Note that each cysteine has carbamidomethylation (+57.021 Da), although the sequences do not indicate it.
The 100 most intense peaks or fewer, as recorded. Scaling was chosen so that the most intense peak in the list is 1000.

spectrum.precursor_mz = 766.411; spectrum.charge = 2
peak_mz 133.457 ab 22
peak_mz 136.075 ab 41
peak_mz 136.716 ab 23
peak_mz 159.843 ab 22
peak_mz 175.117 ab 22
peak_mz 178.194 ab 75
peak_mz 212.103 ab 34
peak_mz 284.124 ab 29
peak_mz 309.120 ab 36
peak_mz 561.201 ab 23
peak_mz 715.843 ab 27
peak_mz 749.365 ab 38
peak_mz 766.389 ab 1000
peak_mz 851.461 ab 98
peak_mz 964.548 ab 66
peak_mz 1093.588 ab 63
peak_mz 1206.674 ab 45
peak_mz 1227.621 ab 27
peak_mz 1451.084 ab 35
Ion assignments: 136.075: imm. Y, 212.103: b2, 309.120: b3-NH3, 851.461: y7, 964.548: y8, 1093.588: y9, 1206.674: y10
Putative IDs:
  NPNLELPMLLSYK (good)
Mods: none
Share of listed intensity explained: 22%
Cleavages seen: 5 of 12
Source protein: Isoform 3 of Phospholipid-transporting ATPase IG (ATP11C, Q8NB49-3)
Protein positions: 1100-1112
Observed mass: 1530.807 Da

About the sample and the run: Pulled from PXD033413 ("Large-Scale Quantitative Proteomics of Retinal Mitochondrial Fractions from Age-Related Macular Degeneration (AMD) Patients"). The material is from Homo sapiens. Sample details: material: retinal pigment epithelium, organelle-enriched fraction; clinical group: early AMD (Minnesota Grading System stage 2). Peptides were generated by digestion with trypsin. Acquisition instrument: Orbitrap Fusion Lumos.